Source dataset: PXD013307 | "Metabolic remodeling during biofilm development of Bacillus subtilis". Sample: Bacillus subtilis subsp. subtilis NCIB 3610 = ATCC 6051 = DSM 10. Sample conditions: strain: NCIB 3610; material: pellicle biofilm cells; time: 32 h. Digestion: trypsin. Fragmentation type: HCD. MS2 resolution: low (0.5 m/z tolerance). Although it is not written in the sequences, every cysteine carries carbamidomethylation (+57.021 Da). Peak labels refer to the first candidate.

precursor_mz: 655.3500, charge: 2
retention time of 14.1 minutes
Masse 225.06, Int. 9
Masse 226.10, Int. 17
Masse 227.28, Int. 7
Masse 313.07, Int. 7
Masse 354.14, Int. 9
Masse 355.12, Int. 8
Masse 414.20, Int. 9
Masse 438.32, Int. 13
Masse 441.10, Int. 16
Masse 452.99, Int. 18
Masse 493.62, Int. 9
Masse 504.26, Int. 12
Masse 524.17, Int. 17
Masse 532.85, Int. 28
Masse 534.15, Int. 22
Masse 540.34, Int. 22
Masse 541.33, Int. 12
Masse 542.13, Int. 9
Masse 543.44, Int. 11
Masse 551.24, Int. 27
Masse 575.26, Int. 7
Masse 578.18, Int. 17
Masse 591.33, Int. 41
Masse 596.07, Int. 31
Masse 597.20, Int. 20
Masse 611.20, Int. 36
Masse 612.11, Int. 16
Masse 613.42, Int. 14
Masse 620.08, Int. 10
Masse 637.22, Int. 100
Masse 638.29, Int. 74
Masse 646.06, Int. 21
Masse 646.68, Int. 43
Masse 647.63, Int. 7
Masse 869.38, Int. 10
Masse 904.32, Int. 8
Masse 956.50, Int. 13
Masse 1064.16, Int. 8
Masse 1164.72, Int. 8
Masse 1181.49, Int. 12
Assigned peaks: prec-H2O++ 646.68, y11++ 591.33, b10++ 532.85, b2 226.10, b5 578.18, b4 441.10, y9 956.50, y5 504.26, y11 1181.49, y8 869.38, b3 354.14, y11-NH3 1164.72
Rank 1: KPQSHEVSNGVK (prob. 0.99)
Chemical formula: C55H92N18O19
Monoisotopic mass: 1308.6786 Da
Precursor mass error: +5.2 ppm
Cleavages seen: 7 of 11
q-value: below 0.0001
Protein: 5-deoxy-glucuronate isomerase (iolB, P42413)
Protein's organism: Bacillus subtilis
Neutral mass: 1308.685 Da
Order not shown by the fragments: E6-V7, S8-G10, V11-K12